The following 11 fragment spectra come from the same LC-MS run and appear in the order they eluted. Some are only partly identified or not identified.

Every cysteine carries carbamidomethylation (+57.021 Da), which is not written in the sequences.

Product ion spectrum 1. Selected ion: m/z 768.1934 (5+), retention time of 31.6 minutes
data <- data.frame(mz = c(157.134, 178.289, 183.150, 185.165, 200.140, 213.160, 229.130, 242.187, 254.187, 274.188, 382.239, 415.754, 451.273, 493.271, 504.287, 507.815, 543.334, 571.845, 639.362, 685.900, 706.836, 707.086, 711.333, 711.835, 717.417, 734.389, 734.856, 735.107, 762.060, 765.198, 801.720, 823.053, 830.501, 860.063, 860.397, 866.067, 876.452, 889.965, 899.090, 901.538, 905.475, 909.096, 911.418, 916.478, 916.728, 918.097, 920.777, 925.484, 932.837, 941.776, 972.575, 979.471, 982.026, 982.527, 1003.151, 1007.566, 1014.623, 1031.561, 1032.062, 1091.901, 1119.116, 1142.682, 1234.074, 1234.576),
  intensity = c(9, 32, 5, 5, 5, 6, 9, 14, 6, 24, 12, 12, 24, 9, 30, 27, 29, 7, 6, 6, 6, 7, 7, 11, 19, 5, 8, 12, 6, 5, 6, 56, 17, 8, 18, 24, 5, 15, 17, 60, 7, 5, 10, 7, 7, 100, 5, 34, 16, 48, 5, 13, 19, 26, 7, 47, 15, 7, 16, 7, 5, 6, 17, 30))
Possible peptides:
1) KTSSLSILAIAGVEPYQEKPGEEYM[Oxidation]NE[Methyl]AQLAHFR	0.15
2) KTSSLSILAIAGVEPYQEKPGE[Methyl]EYM[Oxidation]NEAQLAHFR	0.10
3) KTSSLSILAIAGVEPYQEKPGEE[Methyl]YM[Oxidation]NEAQLAHFR	0.10
These differ only in where the modification sits.
Neutral mass: 3835.931 Da
Fragment ions (best match): 493.271 is y8++ | 911.418 is y15++ | 1234.074 is y20++ | 823.053 is y20+++ | 866.067 is y21+++ | 899.090 is y22+++ | 918.097 is y23+++ | 941.776 is y24+++ | 979.471 is y25+++ | 1003.151 is y26+++ | 717.417 is b7 | 830.501 is b8 | 415.754 is b8++ | 901.538 is b9 | 451.273 is b9++ | 1014.623 is b10 | 507.815 is b10++ | 543.334 is b11++ | 1142.682 is b12 | 571.845 is b12++ | 685.900 is b14++ | 1234.576 is y20++ isotope

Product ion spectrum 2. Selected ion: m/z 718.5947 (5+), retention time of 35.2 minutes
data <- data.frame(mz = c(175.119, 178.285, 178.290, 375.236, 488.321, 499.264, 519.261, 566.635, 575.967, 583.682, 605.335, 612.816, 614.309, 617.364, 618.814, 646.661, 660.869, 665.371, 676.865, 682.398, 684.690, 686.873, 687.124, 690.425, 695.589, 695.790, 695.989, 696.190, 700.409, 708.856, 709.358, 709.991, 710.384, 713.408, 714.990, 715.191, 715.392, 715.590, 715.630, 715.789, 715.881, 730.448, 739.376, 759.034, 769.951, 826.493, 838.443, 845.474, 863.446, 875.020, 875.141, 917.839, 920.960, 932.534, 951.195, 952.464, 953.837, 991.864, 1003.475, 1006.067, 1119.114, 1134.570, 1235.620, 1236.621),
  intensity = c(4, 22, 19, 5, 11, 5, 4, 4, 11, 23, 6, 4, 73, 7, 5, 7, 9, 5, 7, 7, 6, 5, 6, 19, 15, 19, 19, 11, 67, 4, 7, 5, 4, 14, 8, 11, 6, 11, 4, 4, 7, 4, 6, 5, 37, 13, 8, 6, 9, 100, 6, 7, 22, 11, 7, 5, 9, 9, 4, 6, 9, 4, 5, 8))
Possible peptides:
1) DVRQPE[Methyl]VKEEKPEFDPILLRPVDDLELTVR	0.80
Neutral mass: 3587.937 Da
Fragment ions: 175.119 is y1 | 375.236 is y3 | 488.321 is y4 | 617.364 is y5 | 730.448 is y6 | 845.474 is y7 | 713.408 is y12++ | 769.951 is y13++ | 826.493 is y14++ | 875.020 is y15++ | 583.682 is y15+++ | 932.534 is y16++ | 1006.067 is y17++ | 1119.114 is y19++ | 875.141 is y22+++ | 917.839 is y23+++ | 695.589 is y29^5 | 499.264 is b4 | 739.376 is b6 | 838.443 is b7 | 612.816 is b10++ | 676.865 is b11++ | 863.446 is b14++ | 575.967 is b14+++ | 920.960 is b15++ | 614.309 is b15+++ | 646.661 is b16+++ | 953.837 is b24+++ | 714.990 is precursor-H2O^5 | 715.191 is precursor-NH3^5 | 695.790 is y29^5 isotope | 695.989 is y29^5 2nd isotope | 696.190 is y29^5 3rd isotope | 715.392 is precursor-NH3^5 isotope | 715.590 is precursor-NH3^5 2nd isotope | 715.789 is precursor-NH3^5 3rd isotope

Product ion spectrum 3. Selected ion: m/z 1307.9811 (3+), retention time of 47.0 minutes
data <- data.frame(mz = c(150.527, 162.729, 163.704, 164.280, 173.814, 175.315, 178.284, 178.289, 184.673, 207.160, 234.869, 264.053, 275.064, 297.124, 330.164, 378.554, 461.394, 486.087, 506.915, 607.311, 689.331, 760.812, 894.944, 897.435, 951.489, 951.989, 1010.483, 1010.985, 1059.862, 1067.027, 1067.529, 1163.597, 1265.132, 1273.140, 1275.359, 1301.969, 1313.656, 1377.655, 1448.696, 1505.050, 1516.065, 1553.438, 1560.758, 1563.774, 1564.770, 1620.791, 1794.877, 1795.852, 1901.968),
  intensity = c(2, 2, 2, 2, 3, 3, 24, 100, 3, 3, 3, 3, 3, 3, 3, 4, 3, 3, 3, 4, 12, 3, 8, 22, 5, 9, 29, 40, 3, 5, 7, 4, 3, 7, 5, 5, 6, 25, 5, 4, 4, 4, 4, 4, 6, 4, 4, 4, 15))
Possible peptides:
1) ELIIADNVHGESGLDGPALPEPTFAPQNCTAVELM[Oxidation]AK as its M+1 isotope	0.90
Formula: C170H270N44O58S2
Calculated mass: 3919.8972 Da
Intensity explained: 50%
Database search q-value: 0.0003
Protein's organism: Escherichia coli
Neutral mass: 3920.921 Da (M+1 peak)
Stretches of unproven order: E1-D15, P17-A18, P20-E21, P22-T23, P26-V32, E33-K37
Fragment ions: 607.311 is y5 | 1377.655 is y12 | 689.331 is y12++ | 1448.696 is y13 | 897.435 is y16++ | 1010.483 is y18++ | 1067.027 is y19++ | 1563.774 is b15 | 1620.791 is b16 | 894.944 is b18++ | 1901.968 is b19 | 951.489 is b19++ | 1163.597 is b23++ | 1313.656 is y12-CH4SO | 1301.969 is precursor-NH3+++ | 951.989 is b19++ isotope | 1010.985 is y18++ isotope | 1067.529 is y19++ isotope | 1564.770 is b15 isotope

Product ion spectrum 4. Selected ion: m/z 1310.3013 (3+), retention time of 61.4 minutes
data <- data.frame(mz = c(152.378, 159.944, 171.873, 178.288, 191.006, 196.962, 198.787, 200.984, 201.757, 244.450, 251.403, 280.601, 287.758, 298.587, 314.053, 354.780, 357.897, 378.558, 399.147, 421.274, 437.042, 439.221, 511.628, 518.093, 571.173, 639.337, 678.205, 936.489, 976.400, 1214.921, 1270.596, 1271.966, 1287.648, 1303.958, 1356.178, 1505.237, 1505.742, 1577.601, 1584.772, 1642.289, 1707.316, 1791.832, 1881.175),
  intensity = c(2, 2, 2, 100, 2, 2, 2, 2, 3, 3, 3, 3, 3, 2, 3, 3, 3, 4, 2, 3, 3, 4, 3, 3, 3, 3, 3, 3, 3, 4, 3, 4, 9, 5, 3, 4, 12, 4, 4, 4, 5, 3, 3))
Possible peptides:
1) GLQFAEDASPMAHPIRPDMVIEMN[Deamidated]NFYTLTVYEK	0.25
2) GLQFAEDASPMAHPIRPDMVIEMNN[Deamidated]FYTLTVYEK	0.25
These differ only in where the modification sits.
Neutral mass: 3927.882 Da
Fragment ions (best match): 439.221 is y3 | 639.337 is y5 | 1287.648 is y21++ | 1356.178 is y22++ | 1505.742 is y25++ | 1584.772 is y27++ | 1642.289 is y28++

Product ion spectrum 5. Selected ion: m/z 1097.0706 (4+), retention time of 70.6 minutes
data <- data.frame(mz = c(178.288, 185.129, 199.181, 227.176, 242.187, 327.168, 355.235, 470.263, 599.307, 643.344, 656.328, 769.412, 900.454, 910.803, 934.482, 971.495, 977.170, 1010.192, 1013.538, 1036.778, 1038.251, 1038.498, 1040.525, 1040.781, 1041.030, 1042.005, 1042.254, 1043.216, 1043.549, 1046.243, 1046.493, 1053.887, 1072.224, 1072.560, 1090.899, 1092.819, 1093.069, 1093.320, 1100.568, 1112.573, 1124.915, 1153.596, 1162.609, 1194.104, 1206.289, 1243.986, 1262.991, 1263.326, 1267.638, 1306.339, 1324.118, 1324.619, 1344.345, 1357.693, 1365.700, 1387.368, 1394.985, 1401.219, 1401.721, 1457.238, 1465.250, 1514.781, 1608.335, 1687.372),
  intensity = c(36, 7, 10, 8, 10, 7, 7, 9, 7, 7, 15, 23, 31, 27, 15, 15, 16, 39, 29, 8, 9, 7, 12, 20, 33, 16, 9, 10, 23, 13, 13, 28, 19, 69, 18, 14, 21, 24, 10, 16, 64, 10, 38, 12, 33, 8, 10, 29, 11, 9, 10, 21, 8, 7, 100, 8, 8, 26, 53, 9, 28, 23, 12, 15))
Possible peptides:
1) ILQDEGLMISASVVQAPVFYGHAQMVNFE[Methyl]ALRPLAAEEAR	0.10
2) ILQDEGLMISASVVQAPVFYGHAQMVNFEALRPLAAE[Methyl]EAR	0.10
3) ILQDEGLMISASVVQAPVFYGHAQMVNFEALRPLAAEE[Methyl]AR	0.10
4) ILQDEGLMISASVVQAPVFYGHAQMVNFEALR[Methyl]PLAAEEAR	0.05
These differ only in where the modification sits.
Neutral mass: 4384.253 Da
Fragment ions (best match): 1112.573 is y20++ | 1194.104 is y21++ | 1267.638 is y22++ | 1365.700 is y24++ | 910.803 is y24+++ | 1401.219 is y25++ | 934.482 is y25+++ | 1465.250 is y26++ | 977.170 is y26+++ | 1514.781 is y27++ | 1010.192 is y27+++ | 1043.216 is y28+++ | 1072.224 is y29+++ | 1124.915 is y31+++ | 1162.609 is y32+++ | 1206.289 is y33+++ | 1243.986 is y34+++ | 1262.991 is y35+++ | 1344.345 is y37+++ | 1040.525 is y38++++ | 227.176 is b2 | 355.235 is b3 | 470.263 is b4 | 599.307 is b5 | 656.328 is b6 | 769.412 is b7 | 900.454 is b8 | 1013.538 is b9 | 1100.568 is b10 | 1687.372 is b31++ | 971.495 is y17-NH3++ | 1153.596 is b11-H2O | 199.181 is a2 | 1092.819 is precursor-NH3++++ | 185.129 is internal-AL | 1040.781 is y38++++ isotope | 1041.030 is y38++++ 2nd isotope | 1043.549 is y28+++ isotope | 1072.560 is y29+++ isotope | 1093.069 is precursor-NH3++++ isotope | 1093.320 is precursor-NH3++++ 2nd isotope | 1263.326 is y35+++ isotope | 1401.721 is y25++ isotope

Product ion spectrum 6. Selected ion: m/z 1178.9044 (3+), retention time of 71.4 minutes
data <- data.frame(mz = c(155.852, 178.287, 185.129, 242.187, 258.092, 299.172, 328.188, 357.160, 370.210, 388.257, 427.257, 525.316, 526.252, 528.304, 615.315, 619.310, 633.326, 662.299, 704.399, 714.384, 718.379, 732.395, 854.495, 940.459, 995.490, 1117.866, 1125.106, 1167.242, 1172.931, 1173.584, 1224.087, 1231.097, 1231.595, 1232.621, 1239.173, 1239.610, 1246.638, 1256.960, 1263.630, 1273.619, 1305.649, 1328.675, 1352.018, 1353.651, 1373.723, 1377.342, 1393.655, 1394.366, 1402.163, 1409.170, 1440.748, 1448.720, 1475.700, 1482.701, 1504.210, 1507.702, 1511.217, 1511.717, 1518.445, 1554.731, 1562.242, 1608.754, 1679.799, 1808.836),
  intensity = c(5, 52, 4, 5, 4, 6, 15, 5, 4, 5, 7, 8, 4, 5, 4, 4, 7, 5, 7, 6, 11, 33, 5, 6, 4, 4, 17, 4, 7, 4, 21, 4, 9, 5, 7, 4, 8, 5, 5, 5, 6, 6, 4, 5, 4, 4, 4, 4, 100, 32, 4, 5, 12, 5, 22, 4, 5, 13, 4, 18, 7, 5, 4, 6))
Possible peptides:
1) LAE[Methyl]VTGFPCVPAEDLIEATSDCGAYVMVHGALK	0.90
Formula: C155H244N38O50S3
Calculated mass: 3533.6881 Da
Intensity explained: 53%
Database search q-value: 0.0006
Protein's organism: Escherichia coli
Neutral mass: 3533.691 Da
Stretches of unproven order: L1-A2, P8-C9, P11-I16, S20-D21, C22-Y25, V26-V28, G30-K33
Fragment ions: 388.257 is y4 | 525.316 is y5 | 854.495 is y8 | 1305.649 is y12 | 1507.702 is y14 | 1608.754 is y15 | 1679.799 is y16 | 1808.836 is y17 | 1224.087 is y23++ | 1273.619 is y24++ | 1402.163 is y26++ | 1475.700 is y27++ | 1504.210 is y28++ | 1554.731 is y29++ | 185.129 is b2 | 328.188 is b3 | 427.257 is b4 | 528.304 is b5 | 732.395 is b7 | 242.187 is y2-H2O | 1393.655 is y26-NH3++ | 714.384 is b7-H2O | 1482.701 is b14-H2O | 704.399 is a7 | 258.092 is internal-PC | 357.160 is internal-PCV | 526.252 is internal-PAEDL

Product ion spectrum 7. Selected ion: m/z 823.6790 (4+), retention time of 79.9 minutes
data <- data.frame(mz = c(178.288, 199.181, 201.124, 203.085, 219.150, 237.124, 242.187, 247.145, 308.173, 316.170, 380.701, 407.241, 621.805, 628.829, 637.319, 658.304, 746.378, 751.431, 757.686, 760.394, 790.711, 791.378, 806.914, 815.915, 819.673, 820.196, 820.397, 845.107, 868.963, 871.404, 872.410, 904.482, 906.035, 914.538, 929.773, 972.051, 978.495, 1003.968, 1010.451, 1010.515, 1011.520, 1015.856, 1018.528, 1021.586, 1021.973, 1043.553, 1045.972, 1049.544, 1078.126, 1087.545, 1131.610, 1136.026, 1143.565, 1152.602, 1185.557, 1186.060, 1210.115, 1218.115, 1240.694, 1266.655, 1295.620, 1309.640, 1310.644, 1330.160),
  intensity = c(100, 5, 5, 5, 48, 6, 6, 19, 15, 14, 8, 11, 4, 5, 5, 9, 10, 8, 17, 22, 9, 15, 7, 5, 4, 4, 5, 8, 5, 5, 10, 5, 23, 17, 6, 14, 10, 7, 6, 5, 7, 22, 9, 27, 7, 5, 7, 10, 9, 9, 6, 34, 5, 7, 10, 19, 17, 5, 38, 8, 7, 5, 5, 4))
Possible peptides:
1) FVLSNGHGSMLIYSLLHLTGYDLPME[Methyl]ELK	0.20
2) FVLSNGHGSMLIYSLLHLTGYDLPMEE[Methyl]LK	0.20
These differ only in where the modification sits.
Neutral mass: 3290.687 Da
Fragment ions (best match): 760.394 is y6 | 380.701 is y6++ | 1309.640 is y11 | 1018.528 is y17++ | 1131.610 is y19++ | 1015.856 is y27+++ | 247.145 is b2 | 1143.565 is b11 | 628.829 is b12++ | 1152.602 is b21++ | 1210.115 is b22++ | 1266.655 is b23++ | 242.187 is y2-H2O | 219.150 is a2 | 1310.644 is y11 isotope

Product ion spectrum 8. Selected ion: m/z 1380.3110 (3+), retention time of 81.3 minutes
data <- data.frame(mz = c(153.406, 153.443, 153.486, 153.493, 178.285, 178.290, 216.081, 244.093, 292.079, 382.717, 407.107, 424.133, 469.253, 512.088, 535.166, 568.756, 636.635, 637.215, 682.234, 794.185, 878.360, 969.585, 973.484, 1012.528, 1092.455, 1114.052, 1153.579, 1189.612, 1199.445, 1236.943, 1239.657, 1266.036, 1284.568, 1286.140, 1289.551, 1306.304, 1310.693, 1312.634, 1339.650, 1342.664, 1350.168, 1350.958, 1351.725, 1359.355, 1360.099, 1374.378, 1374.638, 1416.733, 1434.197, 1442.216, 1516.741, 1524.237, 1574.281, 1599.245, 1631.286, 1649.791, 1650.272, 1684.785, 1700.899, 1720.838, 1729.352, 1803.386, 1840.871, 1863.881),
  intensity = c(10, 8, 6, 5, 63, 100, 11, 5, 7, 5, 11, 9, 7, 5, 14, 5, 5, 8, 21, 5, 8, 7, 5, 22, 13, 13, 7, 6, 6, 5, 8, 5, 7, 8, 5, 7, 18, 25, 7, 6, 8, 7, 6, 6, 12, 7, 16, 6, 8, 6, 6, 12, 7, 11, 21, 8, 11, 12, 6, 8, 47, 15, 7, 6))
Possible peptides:
1) CMDQFPVDVYQGGAGTSVNMNTN[Deamidated]EVLANIGLELMGHQK	0.30
2) CMDQFPVDVYQGGAGTSVNMN[Deamidated]TNEVLANIGLELMGHQK	0.30
3) CMDQFPVDVYQGGAGTSVN[Deamidated]MNTNEVLANIGLELMGHQK	0.25
These differ only in where the modification sits.
Protein's organism: Escherichia coli
Neutral mass: 4137.911 Da
Fragment ions (best match): 469.253 is y4 | 1012.528 is y9 | 1239.657 is y11 | 1310.693 is y12 | 1114.052 is y20++ | 1286.140 is y24++ | 1350.168 is y26++ | 1524.237 is y29++ | 1631.286 is y31++ | 1729.352 is y33++ | 292.079 is b2 | 407.107 is b3 | 535.166 is b4 | 682.234 is b5 | 878.360 is b7 | 1092.455 is b9 | 1434.197 is y28-NH3++ | 1720.838 is y33-NH3++ | 1374.638 is precursor-NH3+++

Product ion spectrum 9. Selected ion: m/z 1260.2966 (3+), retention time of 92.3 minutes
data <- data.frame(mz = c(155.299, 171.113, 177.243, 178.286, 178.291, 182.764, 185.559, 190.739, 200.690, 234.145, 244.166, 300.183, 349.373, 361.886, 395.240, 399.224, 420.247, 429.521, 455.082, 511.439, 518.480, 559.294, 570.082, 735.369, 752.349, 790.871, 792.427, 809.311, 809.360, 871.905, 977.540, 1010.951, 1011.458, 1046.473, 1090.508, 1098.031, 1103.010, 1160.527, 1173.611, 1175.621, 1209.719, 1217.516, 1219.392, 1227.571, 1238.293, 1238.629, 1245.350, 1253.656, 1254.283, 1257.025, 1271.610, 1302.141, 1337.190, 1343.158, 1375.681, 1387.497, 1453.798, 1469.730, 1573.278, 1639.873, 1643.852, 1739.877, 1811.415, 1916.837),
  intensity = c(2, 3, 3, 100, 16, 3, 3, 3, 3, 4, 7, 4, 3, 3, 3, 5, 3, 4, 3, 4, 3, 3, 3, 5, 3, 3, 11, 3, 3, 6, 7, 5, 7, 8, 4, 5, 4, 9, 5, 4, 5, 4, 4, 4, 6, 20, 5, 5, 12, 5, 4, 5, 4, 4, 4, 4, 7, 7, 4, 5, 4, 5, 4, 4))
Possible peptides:
1) GIEVLLLSDRIDEWMM[Oxidation]NYLTEFDGKPFQSVSK as its M+2 isotope	0.55
2) GIEVLLLSDRIDEWM[Oxidation]MNYLTEFDGKPFQSVSK as its M+2 isotope	0.35
These differ only in where the modification sits.
Protein's organism: Escherichia coli
Neutral mass: 3777.868 Da (M+2 peak)
Fragment ions (best match): 234.145 is y2 | 420.247 is y4 | 792.427 is y7 | 977.540 is y9 | 1469.730 is y13 | 735.369 is y13++ | 171.113 is b2 | 399.224 is b4 | 1209.719 is b11 | 1453.798 is b13 | 1639.873 is b14 | 1098.031 is b18++ | 1343.158 is b22++ | 1238.293 is precursor-CH4SO+++ | 1238.629 is precursor-CH4SO+++ isotope

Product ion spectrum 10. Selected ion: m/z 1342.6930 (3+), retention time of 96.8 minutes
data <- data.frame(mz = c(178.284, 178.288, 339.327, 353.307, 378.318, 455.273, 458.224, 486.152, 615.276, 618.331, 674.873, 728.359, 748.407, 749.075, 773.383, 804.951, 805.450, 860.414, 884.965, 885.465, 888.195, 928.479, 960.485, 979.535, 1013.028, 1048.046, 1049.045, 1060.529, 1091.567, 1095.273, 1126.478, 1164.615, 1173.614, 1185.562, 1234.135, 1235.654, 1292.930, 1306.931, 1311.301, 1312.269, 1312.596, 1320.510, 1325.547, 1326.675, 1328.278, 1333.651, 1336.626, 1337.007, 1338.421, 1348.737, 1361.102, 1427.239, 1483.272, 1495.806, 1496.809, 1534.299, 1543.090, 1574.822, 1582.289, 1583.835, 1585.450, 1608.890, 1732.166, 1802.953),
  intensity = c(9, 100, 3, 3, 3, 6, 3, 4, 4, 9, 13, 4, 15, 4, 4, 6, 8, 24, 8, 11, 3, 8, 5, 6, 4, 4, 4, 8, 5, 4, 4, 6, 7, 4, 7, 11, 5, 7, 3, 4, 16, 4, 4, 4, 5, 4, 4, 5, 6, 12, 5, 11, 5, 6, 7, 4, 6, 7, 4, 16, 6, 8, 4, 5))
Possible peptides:
1) RLGQPQDIANAALFLCSPAASWVSGQILTVSGGGVQELN as its M+1 isotope	0.60
2) RLGQPQDIANAALFLCSPAASWVSGQ[Deamidated]ILTVSGGGVQELN	0.30
The extra dalton could be deamidation or an isotope peak.
Protein's organism: Escherichia coli
Neutral mass: 4025.057 Da (M+1 peak)
Fragment ions (best match): 773.383 is y8 | 860.414 is y9 | 1060.529 is y11 | 1173.614 is y12 | 455.273 is b4 | 979.535 is b9 | 1164.615 is b11 | 1235.654 is b12 | 618.331 is b12++ | 1348.737 is b13 | 674.873 is b13++ | 1495.806 is b14 | 748.407 is b14++ | 1608.890 is b15 | 804.951 is b15++ | 884.965 is b16++ | 928.479 is b17++ | 1048.046 is b20++ | 1091.567 is b21++ | 1234.135 is b23++ | 1483.272 is b28++ | 1574.822 is b30-NH3++ | 805.450 is b15++ isotope | 885.465 is b16++ isotope | 1496.809 is b14 isotope

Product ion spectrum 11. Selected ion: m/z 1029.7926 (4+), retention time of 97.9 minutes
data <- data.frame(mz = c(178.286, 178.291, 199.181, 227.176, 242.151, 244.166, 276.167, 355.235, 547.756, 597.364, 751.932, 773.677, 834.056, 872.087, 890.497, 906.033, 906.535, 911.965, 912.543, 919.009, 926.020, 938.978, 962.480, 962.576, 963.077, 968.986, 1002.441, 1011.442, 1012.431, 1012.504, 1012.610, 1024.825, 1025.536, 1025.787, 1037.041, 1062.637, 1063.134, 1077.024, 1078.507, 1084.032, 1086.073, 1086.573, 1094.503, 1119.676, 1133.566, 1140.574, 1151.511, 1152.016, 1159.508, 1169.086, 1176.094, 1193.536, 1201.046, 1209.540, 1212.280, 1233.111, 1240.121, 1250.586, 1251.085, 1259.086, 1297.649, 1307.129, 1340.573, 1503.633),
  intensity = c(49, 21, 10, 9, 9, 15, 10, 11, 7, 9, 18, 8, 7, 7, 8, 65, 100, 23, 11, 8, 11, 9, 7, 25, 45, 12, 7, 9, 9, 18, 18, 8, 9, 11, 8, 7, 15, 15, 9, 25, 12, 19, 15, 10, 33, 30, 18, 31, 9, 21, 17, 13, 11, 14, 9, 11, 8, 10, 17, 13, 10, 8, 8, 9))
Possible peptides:
1) LLQLSTLE[Methyl]LQQELQQALESNPLLEQIDTHE[Methyl]EIDTR	0.10
2) LLQLSTLE[Methyl]LQQELQQALESNPLLEQIDTHEE[Methyl]IDTR	0.10
3) LLQLSTLE[Methyl]LQQELQQALESNPLLE[Methyl]QIDTHEEIDTR	0.10
These differ only in where the modification sits.
Neutral mass: 4115.141 Da
Fragment ions (best match): 276.167 is y2 | 911.965 is y15++ | 968.986 is y16++ | 1012.504 is y17++ | 1077.024 is y18++ | 1133.566 is y19++ | 1169.086 is y20++ | 1233.111 is y21++ | 227.176 is b2 | 355.235 is b3 | 912.543 is b8 | 199.181 is a2 | 1025.536 is precursor-NH3++++ | 1025.787 is precursor-NH3++++ isotope

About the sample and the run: The sample was taken from Escherichia coli. Sample details: fraction: peptide SEC fraction 5. Enzyme: trypsin. Fragmentation was carried out by HCD, with Orbitrap Fusion Lumos as the instrument.